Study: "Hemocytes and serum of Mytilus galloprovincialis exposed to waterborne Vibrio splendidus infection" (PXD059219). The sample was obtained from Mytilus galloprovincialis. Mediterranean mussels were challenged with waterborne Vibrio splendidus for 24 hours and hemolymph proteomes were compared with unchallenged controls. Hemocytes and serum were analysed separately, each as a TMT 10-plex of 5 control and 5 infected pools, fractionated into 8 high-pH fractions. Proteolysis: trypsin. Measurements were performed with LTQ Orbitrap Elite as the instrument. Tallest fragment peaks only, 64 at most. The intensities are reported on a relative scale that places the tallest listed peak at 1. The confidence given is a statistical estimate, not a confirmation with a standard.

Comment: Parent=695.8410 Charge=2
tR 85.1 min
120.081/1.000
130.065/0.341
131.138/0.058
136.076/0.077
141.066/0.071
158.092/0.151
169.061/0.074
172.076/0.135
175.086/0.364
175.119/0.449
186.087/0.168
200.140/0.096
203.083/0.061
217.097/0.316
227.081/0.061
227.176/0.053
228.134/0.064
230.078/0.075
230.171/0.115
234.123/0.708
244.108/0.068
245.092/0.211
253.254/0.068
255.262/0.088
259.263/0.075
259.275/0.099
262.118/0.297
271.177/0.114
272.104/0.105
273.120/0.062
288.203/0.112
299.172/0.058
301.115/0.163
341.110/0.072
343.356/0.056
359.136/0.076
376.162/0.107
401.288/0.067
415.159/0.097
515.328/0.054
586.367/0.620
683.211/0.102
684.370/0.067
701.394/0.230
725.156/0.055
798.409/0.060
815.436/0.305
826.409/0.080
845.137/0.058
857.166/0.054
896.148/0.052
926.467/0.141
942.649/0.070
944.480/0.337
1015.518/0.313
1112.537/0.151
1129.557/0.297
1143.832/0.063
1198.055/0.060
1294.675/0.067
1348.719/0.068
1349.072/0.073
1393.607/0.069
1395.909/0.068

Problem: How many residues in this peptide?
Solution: Its length is 12 residues.

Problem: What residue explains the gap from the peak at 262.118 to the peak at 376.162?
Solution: The peaks are 114.044 apart, matching asparagine (N) with residue mass 114.043.

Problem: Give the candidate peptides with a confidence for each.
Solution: {"NFNAENDANILR": "99%"}

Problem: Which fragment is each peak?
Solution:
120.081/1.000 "F immonium"
130.065/0.341 "unknown"
131.138/0.058 "unknown"
136.076/0.077 "unknown"
141.066/0.071 "unknown"
158.092/0.151 "y1-NH3"
169.061/0.074 "unknown"
172.076/0.135 "unknown"
175.086/0.364 "unknown"
175.119/0.449 "y1"
186.087/0.168 "int(NA)"
200.140/0.096 "int(NI-CO)"
203.083/0.061 "unknown"
217.097/0.316 "unknown"
227.081/0.061 "unknown"
227.176/0.053 "int(IL)"
228.134/0.064 "int(NI)"
230.078/0.075 "int(ND)"
230.171/0.115 "unknown"
234.123/0.708 "a2"
244.108/0.068 "b2-H2O"
245.092/0.211 "b2-NH3"
253.254/0.068 "unknown"
255.262/0.088 "unknown"
259.263/0.075 "unknown"
259.275/0.099 "unknown"
262.118/0.297 "b2"
271.177/0.114 "y2-NH3"
272.104/0.105 "unknown"
273.120/0.062 "unknown"
288.203/0.112 "y2"
299.172/0.058 "int(ANI)"
301.115/0.163 "int(NDA)"
341.110/0.072 "unknown"
343.356/0.056 "unknown"
359.136/0.076 "b3-NH3"
376.162/0.107 "b3"
401.288/0.067 "y3"
415.159/0.097 "int(NDAN)"
515.328/0.054 "y4"
586.367/0.620 "y5"
683.211/0.102 "unknown"
684.370/0.067 "y6-NH3"
701.394/0.230 "y6"
725.156/0.055 "unknown"
798.409/0.060 "y7-NH3"
815.436/0.305 "y7"
826.409/0.080 "unknown"
845.137/0.058 "unknown"
857.166/0.054 "unknown"
896.148/0.052 "unknown"
926.467/0.141 "y8-H2O"
942.649/0.070 "unknown"
944.480/0.337 "y8"
1015.518/0.313 "y9"
1112.537/0.151 "y10-NH3"
1129.557/0.297 "y10"
1143.832/0.063 "unknown"
1198.055/0.060 "unknown"
1294.675/0.067 "unknown"
1348.719/0.068 "unknown"
1349.072/0.073 "unknown"
1393.607/0.069 "unknown"
1395.909/0.068 "unknown"

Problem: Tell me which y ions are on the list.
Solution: y1, y2, y3, y4, y5, y6, y7, y8, y9 and y10.

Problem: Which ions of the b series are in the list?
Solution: b2 and b3.

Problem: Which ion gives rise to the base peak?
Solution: For m/z 120.081, the assignment is F immonium: the immonium ion of phenylalanine.

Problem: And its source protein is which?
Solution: Annexin (MGAL_10B077544, A0A8B6CAA6), residues 168 to 179.